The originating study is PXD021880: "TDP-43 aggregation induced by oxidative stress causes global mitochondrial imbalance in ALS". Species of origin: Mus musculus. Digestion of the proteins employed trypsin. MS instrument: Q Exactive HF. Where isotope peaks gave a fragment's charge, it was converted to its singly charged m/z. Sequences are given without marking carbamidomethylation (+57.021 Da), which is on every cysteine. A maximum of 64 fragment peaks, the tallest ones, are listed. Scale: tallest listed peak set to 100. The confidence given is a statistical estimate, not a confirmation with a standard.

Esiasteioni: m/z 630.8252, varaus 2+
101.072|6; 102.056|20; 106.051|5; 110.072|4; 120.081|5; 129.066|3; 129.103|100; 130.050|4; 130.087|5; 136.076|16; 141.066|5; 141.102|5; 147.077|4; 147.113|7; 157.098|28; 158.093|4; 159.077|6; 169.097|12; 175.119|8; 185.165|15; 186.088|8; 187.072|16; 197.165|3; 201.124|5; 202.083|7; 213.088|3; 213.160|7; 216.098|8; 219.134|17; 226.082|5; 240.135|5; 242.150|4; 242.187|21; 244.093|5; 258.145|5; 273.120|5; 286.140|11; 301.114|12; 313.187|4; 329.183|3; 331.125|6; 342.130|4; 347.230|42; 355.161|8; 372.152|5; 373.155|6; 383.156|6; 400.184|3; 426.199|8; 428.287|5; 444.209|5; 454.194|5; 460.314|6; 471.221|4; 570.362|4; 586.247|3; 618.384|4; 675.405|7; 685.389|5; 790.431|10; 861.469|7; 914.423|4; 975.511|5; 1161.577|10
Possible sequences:
  VGENADSQIKLS (confidence 99%)
PTMs: none
Elemental formula: C52H89N15O21
Calculated mass: 1259.6357 Da
Precursor mass error: +0.1 ppm
Backbone bonds with an ion: 10 of 11
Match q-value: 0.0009
Peptide ends: one end was not made by the enzyme
Matched peaks: 106.051 [y1], 219.134 [y2], 347.230 [y3], 460.314 [y4], 675.405 [y6], 790.431 [y7], 861.469 [y8], 975.511 [y9], 1161.577 [y11], 157.098 [b2], 286.140 [b3], 400.184 [b4], 471.221 [b5], 586.247 [b6], 914.423 [b9], 201.124 [y2-H2O], 570.362 [y5-H2O], 383.156 [b4-NH3], 454.194 [b5-NH3], 129.103 [a2], 258.145 [a3], 158.093 [NA-CO internal], 159.077 [GE-CO internal], 186.088 [NA internal], 187.072 [GE internal], 216.098 [SQ internal], 226.082 [EN-H2O internal], 242.150 [QI internal], 242.187 [IK internal], 244.093 [EN internal], 301.114 [GEN internal], 329.183 [SQI internal], 331.125 [DSQ internal], 372.152 [GENA internal], 444.209 [DSQI internal], 101.072 [immonium Q], 102.056 [immonium E]